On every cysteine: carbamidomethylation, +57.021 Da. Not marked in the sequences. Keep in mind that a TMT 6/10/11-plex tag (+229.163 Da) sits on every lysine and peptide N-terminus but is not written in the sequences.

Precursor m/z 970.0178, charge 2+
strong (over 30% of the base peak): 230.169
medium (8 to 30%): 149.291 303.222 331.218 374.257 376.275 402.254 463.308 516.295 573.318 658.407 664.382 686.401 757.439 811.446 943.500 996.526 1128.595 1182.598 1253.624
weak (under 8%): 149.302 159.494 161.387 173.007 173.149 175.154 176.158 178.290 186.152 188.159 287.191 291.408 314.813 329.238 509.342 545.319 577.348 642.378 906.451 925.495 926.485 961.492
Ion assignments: 376.275 -> y1, 463.308 -> y2, 577.348 -> y3, 664.382 -> y4, 811.446 -> y5, 925.495 -> y6, 996.526 -> y7, 1182.598 -> y9, 1253.624 -> y10, 331.218 -> b1, 402.254 -> b2, 516.295 -> b3, 573.318 -> b4, 686.401 -> b5, 757.439 -> b6, 943.500 -> b8, 1128.595 -> b10, 926.485 -> b8-NH3, 303.222 -> a1, 374.257 -> a2, 658.407 -> a5, 961.492 -> p-NH3++, 230.169 -> tag ion
Candidate sequences:
  TANGLAADANFSNSK | 0.99
Molecular formula: C77[13C]8H137N21[15N]2O28
Monoisotopic mass: 1938.0212 Da
Error: -0.1 ppm
Matched intensity: 80%
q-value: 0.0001
Measured neutral mass: 1938.021 Da
Order not shown by the fragments: A7-D8

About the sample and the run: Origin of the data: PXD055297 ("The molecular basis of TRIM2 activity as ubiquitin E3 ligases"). Species listed for the study: Homo sapiens and Mus musculus. The sample: method: TMT isobaric labelling, high pH reversed-phase fractionation, nanoLC-MS/MS DDA; fraction: fraction 11. The protein sample was treated with trypsin for digestion. Fragmentation was done with HCD.